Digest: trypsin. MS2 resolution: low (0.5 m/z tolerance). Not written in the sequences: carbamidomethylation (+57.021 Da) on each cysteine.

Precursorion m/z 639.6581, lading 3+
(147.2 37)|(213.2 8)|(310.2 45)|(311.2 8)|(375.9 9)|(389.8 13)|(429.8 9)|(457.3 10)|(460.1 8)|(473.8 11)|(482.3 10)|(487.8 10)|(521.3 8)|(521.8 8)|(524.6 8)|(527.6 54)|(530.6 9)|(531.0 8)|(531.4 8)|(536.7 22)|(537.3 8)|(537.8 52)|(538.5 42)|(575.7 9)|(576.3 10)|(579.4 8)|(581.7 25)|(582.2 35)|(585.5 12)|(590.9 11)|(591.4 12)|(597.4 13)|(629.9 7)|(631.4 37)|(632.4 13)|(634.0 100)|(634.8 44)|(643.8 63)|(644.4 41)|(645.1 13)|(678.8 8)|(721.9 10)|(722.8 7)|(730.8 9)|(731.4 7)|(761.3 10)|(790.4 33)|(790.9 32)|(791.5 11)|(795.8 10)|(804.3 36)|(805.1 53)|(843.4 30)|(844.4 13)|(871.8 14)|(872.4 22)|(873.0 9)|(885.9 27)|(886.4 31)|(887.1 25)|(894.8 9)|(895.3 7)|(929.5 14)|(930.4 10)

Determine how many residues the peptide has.
16 residues.

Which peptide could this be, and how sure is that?
  RRYQSSPAKPDSSFYK (prob. 0.99)

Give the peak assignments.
{"147.2": "y1", "310.2": "y2", "389.8": "b6²⁺", "457.3": "y3", "473.8": "b8²⁺", "487.8": "b13³⁺", "521.8": "y9²⁺", "536.7": "b14³⁺", "537.8": "b9²⁺", "576.3": "a4", "631.4": "y5", "632.4": "y5+i", "634.0": "precursor-H2O³⁺", "643.8": "b11²⁺", "730.8": "b13²⁺", "761.3": "b6-NH3", "804.3": "b14²⁺", "843.4": "y7", "844.4": "y7+i", "886.4": "b15²⁺"}

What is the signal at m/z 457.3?
The peak at m/z 457.3 belongs to y3, i.e. the last 3 residues (FYK), charge 1+.

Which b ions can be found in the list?
b6, b8, b9, b11, b13, b14 and b15.

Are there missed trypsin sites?
Uncut after R1 and R2; total 2.

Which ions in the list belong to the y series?
y1, y2, y3, y5, y7 and y9.